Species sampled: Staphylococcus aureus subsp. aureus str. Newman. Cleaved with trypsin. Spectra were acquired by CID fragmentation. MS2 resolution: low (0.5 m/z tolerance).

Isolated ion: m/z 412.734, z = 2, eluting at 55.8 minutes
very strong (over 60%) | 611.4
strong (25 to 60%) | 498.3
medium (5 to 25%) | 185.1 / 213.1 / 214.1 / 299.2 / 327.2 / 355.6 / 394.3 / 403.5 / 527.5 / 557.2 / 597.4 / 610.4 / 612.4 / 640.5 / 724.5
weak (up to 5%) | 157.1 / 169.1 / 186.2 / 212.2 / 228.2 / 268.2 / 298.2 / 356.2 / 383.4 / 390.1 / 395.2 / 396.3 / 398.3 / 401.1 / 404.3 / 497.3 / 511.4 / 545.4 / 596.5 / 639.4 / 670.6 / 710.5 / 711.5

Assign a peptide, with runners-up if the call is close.
GGVIDDIK(+8)
Probability correct: 99%

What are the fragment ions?
214.1 → b3
268.2 → y2
299.2 → a4
327.2 → b4
355.6 → y6^2
383.4 → y3
403.5 → precursor-H2O^2
498.3 → y4
557.2 → b6
611.4 → y5
612.4 → y5 13C
710.5 → y6

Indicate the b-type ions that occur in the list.
b3, b4 and b6.

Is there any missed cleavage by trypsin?
None were missed.